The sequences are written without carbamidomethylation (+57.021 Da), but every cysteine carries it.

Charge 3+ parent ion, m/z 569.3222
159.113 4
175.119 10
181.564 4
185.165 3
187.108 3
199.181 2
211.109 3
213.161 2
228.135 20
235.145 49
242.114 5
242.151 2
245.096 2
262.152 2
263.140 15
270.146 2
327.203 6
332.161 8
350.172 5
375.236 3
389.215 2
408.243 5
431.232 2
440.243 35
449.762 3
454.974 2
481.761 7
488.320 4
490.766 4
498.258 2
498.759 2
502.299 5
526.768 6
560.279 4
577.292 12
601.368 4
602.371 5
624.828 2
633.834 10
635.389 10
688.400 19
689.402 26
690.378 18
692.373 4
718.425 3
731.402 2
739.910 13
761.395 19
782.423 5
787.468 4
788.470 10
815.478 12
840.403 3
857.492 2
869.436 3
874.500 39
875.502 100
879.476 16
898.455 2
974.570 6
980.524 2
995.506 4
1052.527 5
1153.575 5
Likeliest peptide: GK(+42.01)VLLTGPHPEFNVR
Probability: 0.99
Modified residues: acetylation on K2; Formula: C78H124N22O21; Calculated monoisotopic mass: 1704.9311 Da; Precursor mass error: +8.0 ppm; Intensity explained: 24%; Backbone bonds with an ion: 9 of 14; From protein: Biotin--protein ligase (BPL1, P48445); Order taken from the database: G1-K2, P10-V14
Identified fragments: {"175.12": "y1", "211.11": "b2-NH3", "228.14": "b2", "327.20": "b3", "498.26": "y8²⁺", "498.76": "y8²⁺ M+1", "526.77": "y9²⁺", "577.29": "y10²⁺", "624.83": "y11-H2O²⁺", "633.83": "y11²⁺", "690.38": "y12²⁺", "731.40": "y13-NH3²⁺", "739.91": "y13²⁺", "761.40": "y6", "898.46": "y7", "995.51": "y8", "1052.53": "y9", "1153.58": "y10"}

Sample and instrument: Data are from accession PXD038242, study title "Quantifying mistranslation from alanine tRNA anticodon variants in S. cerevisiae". The sample analysed here came from Saccharomyces cerevisiae. Conditions of this sample: material: cells; medium: medium lacking leucine and uracil. Proteins were cut into peptides with trypsin. MS/MS on Orbitrap Eclipse, fragmentation by HCD.